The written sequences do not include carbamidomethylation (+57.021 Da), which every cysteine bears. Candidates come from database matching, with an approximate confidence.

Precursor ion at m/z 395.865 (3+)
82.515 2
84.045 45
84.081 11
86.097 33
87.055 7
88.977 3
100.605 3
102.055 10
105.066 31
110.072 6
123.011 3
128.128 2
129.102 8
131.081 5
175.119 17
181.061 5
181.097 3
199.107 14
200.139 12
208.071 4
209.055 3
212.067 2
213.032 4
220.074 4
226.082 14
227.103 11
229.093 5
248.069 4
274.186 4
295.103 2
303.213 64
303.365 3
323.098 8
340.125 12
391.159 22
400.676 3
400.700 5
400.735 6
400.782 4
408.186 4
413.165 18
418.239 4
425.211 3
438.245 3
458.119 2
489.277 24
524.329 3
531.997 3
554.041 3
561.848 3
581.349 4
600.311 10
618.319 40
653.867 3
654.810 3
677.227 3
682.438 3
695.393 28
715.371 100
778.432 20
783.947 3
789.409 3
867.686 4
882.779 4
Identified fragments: 175.119 = y1 +R | 303.213 = y2 +K | 418.239 = y3 +D | 489.277 = y4 +A | 618.319 = y5 +E | 715.371 = y6 +P | 600.311 = y5-H2O | 226.082 = b2-H2O | 340.125 = b3-H2O | 102.055 = a1 | 199.107 = internal PE-CO | 227.103 = internal PE | 229.093 = internal NN | 413.165 = internal PEAD | 84.045 = Imm-E-H2O | 84.081 = Imm-K-NH3 | 86.097 = Imm-L/I | 87.055 = Imm-N
Putative IDs:
* ENNIPEADKR: very strong
Modified residues: none
Formula: C48H80N16O19
Calculated monoisotopic mass: 1184.5786 Da
Explained intensity: 62%
Cleavages seen: 6 of 9
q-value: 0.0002
Source protein: NADH dehydrogenase [ubiquinone] 1 beta subcomplex subunit 11, mitochondrial (G4LZR0)
Protein positions: 51-60
Residues whose order the peaks leave open: E1-I4

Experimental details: This sample is of Schistosoma mansoni origin. Digest: trypsin. Data were collected on Q Exactive HF.